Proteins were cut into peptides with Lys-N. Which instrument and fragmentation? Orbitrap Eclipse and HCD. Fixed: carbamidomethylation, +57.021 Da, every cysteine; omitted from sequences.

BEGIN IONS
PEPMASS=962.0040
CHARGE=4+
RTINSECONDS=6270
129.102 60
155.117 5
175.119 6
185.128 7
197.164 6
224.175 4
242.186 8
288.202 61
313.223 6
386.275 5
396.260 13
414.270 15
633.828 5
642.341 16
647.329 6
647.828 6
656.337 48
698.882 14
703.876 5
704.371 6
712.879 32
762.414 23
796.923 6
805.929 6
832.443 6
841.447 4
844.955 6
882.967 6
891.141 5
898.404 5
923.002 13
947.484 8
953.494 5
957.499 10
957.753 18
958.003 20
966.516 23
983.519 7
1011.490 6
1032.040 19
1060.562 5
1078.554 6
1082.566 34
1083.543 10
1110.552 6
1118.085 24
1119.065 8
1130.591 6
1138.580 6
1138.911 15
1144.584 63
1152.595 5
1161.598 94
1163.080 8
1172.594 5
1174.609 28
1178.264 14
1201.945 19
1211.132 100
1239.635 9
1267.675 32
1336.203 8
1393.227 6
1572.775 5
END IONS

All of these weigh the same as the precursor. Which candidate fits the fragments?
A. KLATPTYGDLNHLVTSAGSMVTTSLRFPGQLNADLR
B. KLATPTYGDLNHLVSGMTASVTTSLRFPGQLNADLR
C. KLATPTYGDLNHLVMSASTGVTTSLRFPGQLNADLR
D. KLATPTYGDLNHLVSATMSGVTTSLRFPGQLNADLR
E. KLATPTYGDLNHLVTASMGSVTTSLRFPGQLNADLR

KLATPTYGDLNHLVSATMSGVTTSLRFPGQLNADLR, labeled D. Count of matched b and y ions: 27 for A, 28 for B, 27 for C, 33 for D and 29 for E.

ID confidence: 99%
Fragment matches: y23++ = 1211.132, y22++ = 1161.598, y32+++ = 1144.584, y2+ = 288.202, b12++ = 656.337, y20++ = 1082.566, b13++ = 712.879, y24++ = 1267.675, b11+ = 1174.609, y21++ = 1118.085, y18++ = 966.516, b14++ = 762.414, y18-NH3++ = 958.003, y19++ = 1032.040, y34+++ = 1201.945, parent-NH3++++ = 957.753, b4+ = 414.270, y33+++ = 1178.264, y17++ = 923.002, b4-H2O+ = 396.260, b18++ = 957.499, y35+++ = 1239.635, b9+ = 947.484, y25++ = 1336.203, b2+ = 242.186, int LA = 185.128, y9+ = 983.519, b17-H2O++ = 882.967, y15++ = 844.955, b15++ = 805.929, b15-H2O++ = 796.923, b13-NH3++ = 704.371, b3+ = 313.223, y30+++ = 1078.554, y10+ = 1130.591, y1+ = 175.119, y26++ = 1393.227, b12-NH3++ = 647.828, b12-H2O++ = 647.329, b10+ = 1060.562, y25+++ = 891.141, a4+ = 386.275, y22-H2O++ = 1152.595, b13-H2O++ = 703.876, b16++ = 841.447, b2-H2O+ = 224.175